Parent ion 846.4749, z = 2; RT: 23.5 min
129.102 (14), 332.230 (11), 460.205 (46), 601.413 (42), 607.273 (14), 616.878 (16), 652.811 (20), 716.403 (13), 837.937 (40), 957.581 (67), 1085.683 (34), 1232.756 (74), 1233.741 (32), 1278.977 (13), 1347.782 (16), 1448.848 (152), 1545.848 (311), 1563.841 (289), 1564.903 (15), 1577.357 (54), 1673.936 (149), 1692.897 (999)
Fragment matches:
  332.230 y(3) +GKK
  601.413 y(5) +LR
  957.581 y(8) +LNE
  1085.683 y(9) +K
  1232.756 y(10) +F
  616.878 y(10)++
  1347.782 y(11) +D
  1448.848 y(12) +T
  1563.841 y(13) +D
  460.205 b(4)
  607.273 b(5) +F
  1545.848 b(13)
  129.102 y(1)-H2O
  716.403 y(12)-NH3++
Assignment: KDTDFKLNELRGKK
Est. probability: 0.99
PTMs: none
Error: -0.8 ppm
Explained intensity: 45%
Bonds covered: 9 of 13
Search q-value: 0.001
Protein match: Serotransferrin (TF, Q29443)
Protein's organism: Bos taurus
Neutral mass: 1690.935 Da
Residues the ladder does not order: L7-E9, L10-R11, G12-K13

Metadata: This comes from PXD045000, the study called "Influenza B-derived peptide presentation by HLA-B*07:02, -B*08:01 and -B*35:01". The sample analysed here came from Homo sapiens. Recorded for this sample: strain: C1R.B*07:02; material: B-lymphoblastoid cells; genotype: transfected with HLA-B*07:02; treatment: uninfected; extract: HLA class I peptides immunopurified with W6/32 antibody; fraction: pool 3. Undigested sample; no protease applied. These spectra were measured on Q Exactive.